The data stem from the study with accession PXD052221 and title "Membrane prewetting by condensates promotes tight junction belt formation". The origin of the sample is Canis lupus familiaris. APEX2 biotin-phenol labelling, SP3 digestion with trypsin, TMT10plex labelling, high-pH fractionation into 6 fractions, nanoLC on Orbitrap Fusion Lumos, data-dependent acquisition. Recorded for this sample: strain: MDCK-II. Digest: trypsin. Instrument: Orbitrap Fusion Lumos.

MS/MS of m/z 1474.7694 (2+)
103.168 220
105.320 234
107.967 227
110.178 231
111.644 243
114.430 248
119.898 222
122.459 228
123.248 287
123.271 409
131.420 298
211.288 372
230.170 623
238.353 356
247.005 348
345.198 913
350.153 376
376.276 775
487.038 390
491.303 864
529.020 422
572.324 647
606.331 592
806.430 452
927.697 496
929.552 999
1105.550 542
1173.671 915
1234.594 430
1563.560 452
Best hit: (tmt)-DINAYNGQEPTETLPFPIIDDK(tmt) (0.90)
Theoretical neutral mass: 2947.5221 Da
Mass error: +0.7 ppm
Bonds covered: 10 of 21
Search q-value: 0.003
Source protein: Peroxiredoxin-6 (PRDX6, A0A8C0SEH4)
Position in protein: 85-106
Organism: Canis lupus
Order not fixed by the main ion series: I2-N3, A4-Y5, N6-Q8, P10-L14, P15-F16, P17-I19
Explained peaks:
929.552	y6
1173.671	y8
345.198	b1
491.303	y2
376.276	y1
572.324	b3
230.170	intact tag
606.331	y3
1105.550	b8
806.430	b5
1234.594	b9